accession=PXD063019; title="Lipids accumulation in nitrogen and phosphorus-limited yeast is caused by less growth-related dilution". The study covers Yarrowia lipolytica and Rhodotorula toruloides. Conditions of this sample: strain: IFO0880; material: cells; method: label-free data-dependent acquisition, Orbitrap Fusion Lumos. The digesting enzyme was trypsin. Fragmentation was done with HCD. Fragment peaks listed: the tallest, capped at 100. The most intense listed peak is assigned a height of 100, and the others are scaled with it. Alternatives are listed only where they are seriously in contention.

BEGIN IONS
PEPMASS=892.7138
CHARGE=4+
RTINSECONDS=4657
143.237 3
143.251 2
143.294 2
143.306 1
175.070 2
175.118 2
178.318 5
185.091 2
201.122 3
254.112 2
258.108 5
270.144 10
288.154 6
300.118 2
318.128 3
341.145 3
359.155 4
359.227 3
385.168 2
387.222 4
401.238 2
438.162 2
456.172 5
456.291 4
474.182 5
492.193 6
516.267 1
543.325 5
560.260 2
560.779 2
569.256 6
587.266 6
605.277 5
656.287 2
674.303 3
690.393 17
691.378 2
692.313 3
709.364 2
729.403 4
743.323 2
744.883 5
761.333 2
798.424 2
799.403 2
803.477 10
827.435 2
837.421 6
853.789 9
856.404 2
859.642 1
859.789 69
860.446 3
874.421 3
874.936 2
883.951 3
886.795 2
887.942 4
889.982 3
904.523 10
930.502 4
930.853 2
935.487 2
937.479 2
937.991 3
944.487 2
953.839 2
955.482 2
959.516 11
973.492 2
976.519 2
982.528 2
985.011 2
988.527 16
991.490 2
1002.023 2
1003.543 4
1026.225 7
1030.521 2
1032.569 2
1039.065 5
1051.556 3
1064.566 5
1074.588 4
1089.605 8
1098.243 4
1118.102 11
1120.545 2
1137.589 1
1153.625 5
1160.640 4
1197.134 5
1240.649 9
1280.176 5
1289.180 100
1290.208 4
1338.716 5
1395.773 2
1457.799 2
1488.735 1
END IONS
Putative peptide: SSTTDLSSLVPSSASAAARPHSPSLAGQTIFSPLAR (confidence 0.99)
Modifications: none; Theoretical neutral mass: 3566.8329 Da; Bond coverage: 27 of 35; Neutral mass: 3566.826 Da; Residues whose order the peaks leave open: A18-R19, P20-S22, P23-L25, P33-A35
Assigned peaks: 175.07: b2 | 175.12: y1 | 185.09: internal PS | 201.12: internal LS | 258.11: b3-H2O | 270.14: internal LSS-H2O | 288.15: internal LSS | 300.12: internal TTD-H2O | 318.13: internal TTD | 359.16: b4-H2O | 387.22: internal SSLV | 401.24: internal LSSL | 456.29: y4 | 474.18: b5-H2O | 492.19: b5 | 543.33: y5 | 587.27: b6-H2O | 605.28: b6 | 674.30: b7-H2O | 690.39: y6 | 692.31: b7 | 729.40: y14^2+ | 761.33: b8-H2O | 798.42: y24^3+ | 803.48: y7 | 827.44: y25^3+ | 859.79: y26^3+ | 874.42: b9-H2O | 889.98: y17^2+ | 904.52: y8 | 930.50: y28^3+ | 959.52: y29^3+ | 973.49: b10-H2O | 988.53: y30^3+ | 991.49: b10 | 1003.54: y19^2+ | 1026.23: y31^3+ | 1032.57: y9 | 1039.07: y20^2+ | 1064.57: y32^3+ | 1074.59: y21^2+ | 1089.61: y10 | 1098.24: y33^3+ | 1118.10: y22^2+ | 1153.63: y23^2+ | 1160.64: y11 | 1197.13: y24^2+ | 1240.65: y25^2+ | 1280.18: y26-H2O^2+ | 1289.18: y26^2+ | 1338.72: y27^2+ | 1457.80: y14